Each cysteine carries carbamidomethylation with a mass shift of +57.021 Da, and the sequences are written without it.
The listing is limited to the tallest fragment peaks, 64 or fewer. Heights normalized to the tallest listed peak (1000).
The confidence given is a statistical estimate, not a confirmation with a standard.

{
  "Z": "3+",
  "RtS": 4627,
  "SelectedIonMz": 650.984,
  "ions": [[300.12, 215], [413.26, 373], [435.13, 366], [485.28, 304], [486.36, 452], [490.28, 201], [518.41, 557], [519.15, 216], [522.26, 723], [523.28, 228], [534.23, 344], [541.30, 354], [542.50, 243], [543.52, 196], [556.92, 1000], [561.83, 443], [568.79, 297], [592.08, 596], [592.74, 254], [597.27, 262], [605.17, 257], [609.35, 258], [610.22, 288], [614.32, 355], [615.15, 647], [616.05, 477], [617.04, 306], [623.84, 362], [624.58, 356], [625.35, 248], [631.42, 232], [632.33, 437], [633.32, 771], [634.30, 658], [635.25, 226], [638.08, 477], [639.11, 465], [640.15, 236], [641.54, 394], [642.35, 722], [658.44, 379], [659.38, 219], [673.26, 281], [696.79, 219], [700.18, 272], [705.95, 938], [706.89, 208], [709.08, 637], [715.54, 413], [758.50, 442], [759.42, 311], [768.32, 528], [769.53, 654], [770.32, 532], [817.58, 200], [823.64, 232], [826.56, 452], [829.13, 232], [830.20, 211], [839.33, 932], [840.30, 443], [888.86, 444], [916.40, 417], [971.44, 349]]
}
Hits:
- DALLQQCSPVADMSFLR, 99%
Mods: only the fixed ones
Chemical formula: C83H135N23O27S2
Backbone bonds with an ion: 10 of 16
Neutral mass: 1949.930 Da
Residues the ladder does not order: D1-L3, Q6-C7, P9-V10, D12-M13, F15-L16
Peak identities: 435.13 y3, 522.26 y4, 768.32 y6, 839.33 y7, 518.41 y9²⁺, 561.83 y10²⁺, 705.95 y12²⁺, 826.56 y14²⁺, 300.12 b3, 413.26 b4, 541.30 b5, 916.40 b8, 556.92 b10²⁺, 592.74 b11²⁺, 715.54 b13²⁺, 888.86 b16²⁺, 696.79 y12-H2O²⁺, 817.58 y14-H2O²⁺, 840.30 y7 13C

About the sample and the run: The peptides come from proteins digested with trypsin. Fragmentation technique: CID. Fragment tolerance: 0.5 m/z.